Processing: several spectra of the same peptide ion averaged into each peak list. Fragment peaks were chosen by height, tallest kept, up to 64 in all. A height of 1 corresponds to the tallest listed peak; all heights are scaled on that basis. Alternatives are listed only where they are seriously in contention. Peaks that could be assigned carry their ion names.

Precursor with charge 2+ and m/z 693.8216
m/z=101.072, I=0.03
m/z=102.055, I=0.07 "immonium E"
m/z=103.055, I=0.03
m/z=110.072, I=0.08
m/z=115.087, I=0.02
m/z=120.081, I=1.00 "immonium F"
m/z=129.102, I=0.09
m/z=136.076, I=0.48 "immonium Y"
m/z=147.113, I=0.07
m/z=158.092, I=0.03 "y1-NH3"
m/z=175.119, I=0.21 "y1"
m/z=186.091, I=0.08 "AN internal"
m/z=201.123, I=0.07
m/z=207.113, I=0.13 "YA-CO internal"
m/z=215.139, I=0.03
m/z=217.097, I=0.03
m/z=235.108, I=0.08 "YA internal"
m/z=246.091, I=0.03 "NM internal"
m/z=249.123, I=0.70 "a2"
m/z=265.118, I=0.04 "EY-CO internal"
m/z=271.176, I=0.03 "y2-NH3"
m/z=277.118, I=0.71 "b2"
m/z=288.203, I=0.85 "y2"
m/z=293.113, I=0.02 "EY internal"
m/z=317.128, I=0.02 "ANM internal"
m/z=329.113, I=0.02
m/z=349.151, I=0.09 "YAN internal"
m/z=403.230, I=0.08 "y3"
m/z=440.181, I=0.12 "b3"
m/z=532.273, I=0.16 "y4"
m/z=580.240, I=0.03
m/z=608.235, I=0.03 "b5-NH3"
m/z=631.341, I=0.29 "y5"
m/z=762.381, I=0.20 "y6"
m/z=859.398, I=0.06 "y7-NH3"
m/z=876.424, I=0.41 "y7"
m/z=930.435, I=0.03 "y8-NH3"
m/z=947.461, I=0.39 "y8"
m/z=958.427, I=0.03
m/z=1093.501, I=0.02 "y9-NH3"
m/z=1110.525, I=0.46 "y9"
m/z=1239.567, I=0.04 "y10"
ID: FEYANMVEDIR - almost certain
Modified residues: none | Molecular formula: C61H91N15O20S | Cleavages seen: 10 of 10 | Species: Escherichia coli | Residues whose order the peaks leave open: none

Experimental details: Source species: Escherichia coli. Fragmentation by HCD.